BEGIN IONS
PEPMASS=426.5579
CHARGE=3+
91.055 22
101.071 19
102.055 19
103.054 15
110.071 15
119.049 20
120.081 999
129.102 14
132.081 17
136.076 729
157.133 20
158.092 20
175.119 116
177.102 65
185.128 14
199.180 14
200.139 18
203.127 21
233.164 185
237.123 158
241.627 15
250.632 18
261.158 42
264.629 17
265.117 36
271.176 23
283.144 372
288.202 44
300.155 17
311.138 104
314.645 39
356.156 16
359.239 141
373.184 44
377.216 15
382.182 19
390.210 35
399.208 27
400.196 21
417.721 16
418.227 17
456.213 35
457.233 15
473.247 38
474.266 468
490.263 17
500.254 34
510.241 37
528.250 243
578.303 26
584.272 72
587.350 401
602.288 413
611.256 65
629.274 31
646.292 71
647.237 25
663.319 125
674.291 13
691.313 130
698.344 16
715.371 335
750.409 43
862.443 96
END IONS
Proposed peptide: ERNQYLDALR - 0.99
Intensity explained: 43%
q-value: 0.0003
Protein match: Biosynthetic arginine decarboxylase (speA, Q9HUX1)
Protein positions: 617-626
Species: Pseudomonas aeruginosa
Measured neutral mass: 1276.652 Da
Residues whose order the peaks leave open: E1-N3
Assignments: 175.12 [y1], 288.20 [y2], 359.24 [y3], 474.27 [y4], 587.35 [y5], 750.41 [y6], 400.20 [b3], 528.25 [b4], 264.63 [b4++], 691.31 [b5], 158.09 [y1-NH3], 271.18 [y2-NH3], 382.18 [b3-H2O], 510.24 [b4-H2O], 674.29 [b5-NH3], 102.06 [a1], 500.25 [a4], 663.32 [a5], 300.16 [int(LDA)], 399.21 [int(RNQ)], 101.07 [immonium Q], 136.08 [immonium Y]

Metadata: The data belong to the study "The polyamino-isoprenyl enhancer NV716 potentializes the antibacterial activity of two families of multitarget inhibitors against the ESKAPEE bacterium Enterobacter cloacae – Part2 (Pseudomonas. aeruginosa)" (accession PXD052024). This sample is of Pseudomonas aeruginosa BWHPSA046 origin. Sample details: strain: PAO1; material: total cell lysate; extract: streptavidin enrichment of desthiobiotin-clicked proteins. Proteins were digested with trypsin. Acquired on Q Exactive Plus. Note that fragments of known charge are reported as if singly charged.